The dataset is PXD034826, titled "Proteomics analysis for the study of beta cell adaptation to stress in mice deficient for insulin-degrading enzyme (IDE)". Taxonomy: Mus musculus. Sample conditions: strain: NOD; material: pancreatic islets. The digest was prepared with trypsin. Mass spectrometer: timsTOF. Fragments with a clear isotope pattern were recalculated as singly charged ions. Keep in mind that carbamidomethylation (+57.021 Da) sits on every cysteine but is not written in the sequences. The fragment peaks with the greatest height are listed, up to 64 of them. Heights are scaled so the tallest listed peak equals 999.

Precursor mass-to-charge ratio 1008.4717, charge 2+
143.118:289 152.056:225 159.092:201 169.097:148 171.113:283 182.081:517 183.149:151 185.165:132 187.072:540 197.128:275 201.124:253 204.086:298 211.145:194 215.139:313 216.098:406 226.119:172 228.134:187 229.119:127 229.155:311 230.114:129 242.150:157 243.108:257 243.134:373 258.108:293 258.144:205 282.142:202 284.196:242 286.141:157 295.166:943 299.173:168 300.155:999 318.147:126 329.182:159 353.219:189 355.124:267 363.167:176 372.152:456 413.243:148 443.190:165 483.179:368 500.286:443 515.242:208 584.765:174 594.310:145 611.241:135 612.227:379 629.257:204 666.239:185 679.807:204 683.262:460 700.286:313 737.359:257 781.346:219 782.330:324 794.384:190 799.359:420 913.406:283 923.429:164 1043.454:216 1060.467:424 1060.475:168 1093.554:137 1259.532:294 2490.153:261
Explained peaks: 182.081 y(1)+ | 228.134 internal AVG | 230.114 a(2)+ | 258.108 b(2)+ | 295.166 y(2)+ | 299.173 internal QIG | 300.155 internal EAV | 329.182 internal SQI | 355.124 b(3)-NH3+ | 363.167 internal FSQ | 372.152 b(3)+ | 413.243 internal IGEL | 443.190 internal NQEA | 483.179 b(4)-NH3+ | 594.310 y(5)+ | 611.241 b(5)-H2O+ | 612.227 b(5)-NH3+ | 629.257 b(5)+ | 683.262 b(6)-NH3+ | 700.286 b(6)+ | 781.346 b(7)-H2O+ | 782.330 b(7)-NH3+ | 799.359 b(7)+ | 913.406 b(9)+ | 1043.454 b(10)-NH3+ | 1060.467 b(10)+
Leading candidate: QENQEAVGGFFSQIGELY
Estimated probability: 0.99
Formula: C90H130N22O31
Bonds covered: 10 of 17
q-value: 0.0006
Protein: Protein NipSnap homolog 1 (Nipsnap1, O55125)
Taxon: Mus musculus
Neutral mass: 2014.929 Da
Cleavage: one end was not made by the enzyme